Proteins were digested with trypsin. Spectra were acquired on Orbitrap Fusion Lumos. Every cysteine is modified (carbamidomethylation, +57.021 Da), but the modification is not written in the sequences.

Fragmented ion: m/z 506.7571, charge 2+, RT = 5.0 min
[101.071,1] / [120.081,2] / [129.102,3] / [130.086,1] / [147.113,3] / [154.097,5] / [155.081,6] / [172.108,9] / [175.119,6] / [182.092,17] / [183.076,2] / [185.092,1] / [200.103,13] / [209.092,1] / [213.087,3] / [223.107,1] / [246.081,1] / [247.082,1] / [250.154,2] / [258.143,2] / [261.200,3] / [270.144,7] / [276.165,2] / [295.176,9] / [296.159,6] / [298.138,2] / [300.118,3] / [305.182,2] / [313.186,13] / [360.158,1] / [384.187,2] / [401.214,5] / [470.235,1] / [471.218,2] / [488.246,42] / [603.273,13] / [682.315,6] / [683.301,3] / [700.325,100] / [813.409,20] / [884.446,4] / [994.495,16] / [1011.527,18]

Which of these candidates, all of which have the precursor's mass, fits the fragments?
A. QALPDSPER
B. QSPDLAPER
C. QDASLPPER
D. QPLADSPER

The answer is A. Matched b and y ions: 9 for A, 3 for B, 3 for C and 5 for D.

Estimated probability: 0.99
Identified fragments: [(700.325, "y_6"), (488.246, "y_4"), (813.409, "y_7"), (182.092, "b_2-H2O"), (603.273, "y_5"), (200.103, "b_2"), (313.186, "b_3"), (295.176, "b_3-H2O"), (172.108, "a_2"), (175.119, "y_1"), (682.315, "y_6-H2O"), (296.159, "b_3-NH3"), (401.214, "y_3"), (884.446, "y_8"), (213.087, "internal PD"), (300.118, "internal PDS"), (683.301, "y_6-NH3"), (183.076, "b_2-NH3"), (384.187, "y_3-NH3"), (471.218, "y_4-NH3"), (470.235, "y_4-H2O"), (101.071, "a_1"), (185.092, "internal SP")]